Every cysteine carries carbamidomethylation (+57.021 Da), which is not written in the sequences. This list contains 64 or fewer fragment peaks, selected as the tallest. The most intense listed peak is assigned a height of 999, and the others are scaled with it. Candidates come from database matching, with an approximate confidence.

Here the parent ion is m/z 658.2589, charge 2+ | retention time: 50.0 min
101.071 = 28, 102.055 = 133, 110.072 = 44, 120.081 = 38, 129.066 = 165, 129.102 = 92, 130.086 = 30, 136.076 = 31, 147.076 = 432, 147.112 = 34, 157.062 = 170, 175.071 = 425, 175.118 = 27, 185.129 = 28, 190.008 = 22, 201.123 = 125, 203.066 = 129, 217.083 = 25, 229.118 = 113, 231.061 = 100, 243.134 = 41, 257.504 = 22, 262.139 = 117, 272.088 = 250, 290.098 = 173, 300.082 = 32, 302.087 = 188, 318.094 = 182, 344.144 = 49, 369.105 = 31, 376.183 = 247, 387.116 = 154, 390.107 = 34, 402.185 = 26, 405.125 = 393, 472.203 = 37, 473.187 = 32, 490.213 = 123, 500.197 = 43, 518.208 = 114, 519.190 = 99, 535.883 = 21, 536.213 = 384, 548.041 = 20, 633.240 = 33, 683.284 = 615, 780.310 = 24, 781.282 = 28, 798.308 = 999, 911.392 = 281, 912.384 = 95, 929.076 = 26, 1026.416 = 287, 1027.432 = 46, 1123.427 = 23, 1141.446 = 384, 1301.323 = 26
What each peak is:
147.112 y(1)
262.139 y(2)
376.183 y(3)
536.213 y(4)
683.284 y(5)
798.308 y(6)
911.392 y(7)
1026.416 y(8)
1141.446 y(9)
175.071 b(2)
290.098 b(3)
405.125 b(4)
518.208 b(5)
633.240 b(6)
780.310 b(7)
129.102 y(1)-H2O
130.086 y(1)-NH3
519.190 y(4)-NH3
781.282 y(6)-NH3
1123.427 y(9)-H2O
157.062 b(2)-H2O
272.088 b(3)-H2O
387.116 b(4)-H2O
500.197 b(5)-H2O
147.076 a(2)
490.213 a(5)
201.123 int DL-CO
203.066 int SD
229.118 int DL
231.061 int DD
300.082 int SDD-H2O
318.094 int SDD
344.144 int DDL
390.107 int CND
120.081 imm(F)
Likeliest peptide: SSDDLDFCNDK (confident)
Molecular formula: C52H78N14O24S | Calculated monoisotopic mass: 1314.5034 Da | Error: -0.1 ppm | Backbone bonds with an ion: 9 of 10 | Neutral mass: 1314.503 Da | Order not fixed by the main ion series: none

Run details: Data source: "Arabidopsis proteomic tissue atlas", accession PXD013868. The sample derives from Arabidopsis thaliana. Experimental condition: strain: Columbia-0; genotype: wild type. The sample was digested using trypsin. Which instrument and fragmentation? Q Exactive HF and HCD.